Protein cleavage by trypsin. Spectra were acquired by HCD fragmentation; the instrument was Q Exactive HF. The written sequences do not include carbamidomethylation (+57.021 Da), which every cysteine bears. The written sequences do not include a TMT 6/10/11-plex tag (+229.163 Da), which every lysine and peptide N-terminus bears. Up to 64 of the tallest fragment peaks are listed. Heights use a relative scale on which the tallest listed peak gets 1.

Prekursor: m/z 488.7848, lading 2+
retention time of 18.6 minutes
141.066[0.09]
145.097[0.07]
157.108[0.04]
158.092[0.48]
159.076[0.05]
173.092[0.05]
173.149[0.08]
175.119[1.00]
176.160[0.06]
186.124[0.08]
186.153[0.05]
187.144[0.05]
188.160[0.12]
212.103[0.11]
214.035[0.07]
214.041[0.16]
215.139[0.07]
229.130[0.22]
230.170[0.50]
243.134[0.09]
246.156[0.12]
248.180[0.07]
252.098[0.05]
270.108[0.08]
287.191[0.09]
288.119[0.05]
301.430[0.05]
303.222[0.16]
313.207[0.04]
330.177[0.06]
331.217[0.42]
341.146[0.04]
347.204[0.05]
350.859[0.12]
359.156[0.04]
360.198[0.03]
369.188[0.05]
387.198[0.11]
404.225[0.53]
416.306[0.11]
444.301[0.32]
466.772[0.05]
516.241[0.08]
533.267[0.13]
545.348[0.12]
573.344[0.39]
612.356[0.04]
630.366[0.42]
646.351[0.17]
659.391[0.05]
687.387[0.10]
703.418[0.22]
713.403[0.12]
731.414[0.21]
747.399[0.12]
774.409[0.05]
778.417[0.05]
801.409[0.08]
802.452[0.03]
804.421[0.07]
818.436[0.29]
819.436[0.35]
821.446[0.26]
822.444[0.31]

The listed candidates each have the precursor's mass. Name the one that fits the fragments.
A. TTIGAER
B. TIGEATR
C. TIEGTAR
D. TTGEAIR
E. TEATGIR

C
Matched b and y ions: 5 for A, 8 for B, 12 for C, 4 for D and 4 for E.

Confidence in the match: very strong
Peak identities: y1 175.119; y4 404.225; intact tag 230.170; y1-NH3 158.092; b1 331.217; b4 630.366; b3 573.344; b2 444.301; a5 703.418; y2-NH3 229.130; b5 731.414; y6 646.351; a1 303.222; y5 533.267; a3 545.348; b5-H2O 713.403; y2 246.156; y4-NH3 387.198; a2 416.306; int. IE 243.134; int. GT-H2O 141.066; y5-NH3 516.241; int. EGT-H2O 270.108; int. IE-CO 215.139; int. TA-CO 145.097; y3-NH3 330.177; int. EGT 288.119; int. GT 159.076; int. TA 173.092; y3 347.204; y1-H2O 157.108; b4-H2O 612.356; int. EGTA 359.156; b6 802.452